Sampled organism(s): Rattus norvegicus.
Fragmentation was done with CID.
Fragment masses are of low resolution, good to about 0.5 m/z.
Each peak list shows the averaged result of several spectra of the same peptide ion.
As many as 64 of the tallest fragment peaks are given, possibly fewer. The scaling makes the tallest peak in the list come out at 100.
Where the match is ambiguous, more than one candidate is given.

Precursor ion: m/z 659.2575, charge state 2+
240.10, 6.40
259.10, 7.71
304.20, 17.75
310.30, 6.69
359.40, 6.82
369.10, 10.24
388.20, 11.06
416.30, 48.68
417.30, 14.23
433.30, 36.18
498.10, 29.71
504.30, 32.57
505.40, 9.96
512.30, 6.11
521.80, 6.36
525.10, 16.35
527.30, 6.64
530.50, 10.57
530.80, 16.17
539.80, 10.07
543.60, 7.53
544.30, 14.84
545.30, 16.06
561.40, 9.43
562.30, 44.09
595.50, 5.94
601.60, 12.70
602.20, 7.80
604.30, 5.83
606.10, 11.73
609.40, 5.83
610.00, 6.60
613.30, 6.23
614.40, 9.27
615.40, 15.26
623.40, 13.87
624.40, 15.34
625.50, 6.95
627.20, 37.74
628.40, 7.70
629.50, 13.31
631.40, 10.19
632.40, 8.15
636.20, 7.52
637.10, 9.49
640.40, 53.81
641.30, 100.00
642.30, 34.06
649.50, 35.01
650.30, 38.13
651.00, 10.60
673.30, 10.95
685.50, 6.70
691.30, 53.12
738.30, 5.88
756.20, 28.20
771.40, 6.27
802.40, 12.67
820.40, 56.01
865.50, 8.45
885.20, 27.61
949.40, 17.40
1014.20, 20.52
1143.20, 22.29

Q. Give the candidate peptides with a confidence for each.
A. Q[-17.0265]QEEEEEEER, confident, 99%

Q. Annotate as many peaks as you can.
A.
b2	240.10
y2	304.20
b3	369.10
y3	433.30
b4	498.10
y8^2	539.80
y4-H2O	544.30
y4-NH3	545.30
y4	562.30
b5-H2O	609.40
b5	627.20
prec-H2O^2	650.30
y5-H2O	673.30
y5	691.30
b6-H2O	738.30
b6	756.20
y6-H2O	802.40
y6	820.40
b7	885.20
y7	949.40
b8	1014.20
b9	1143.20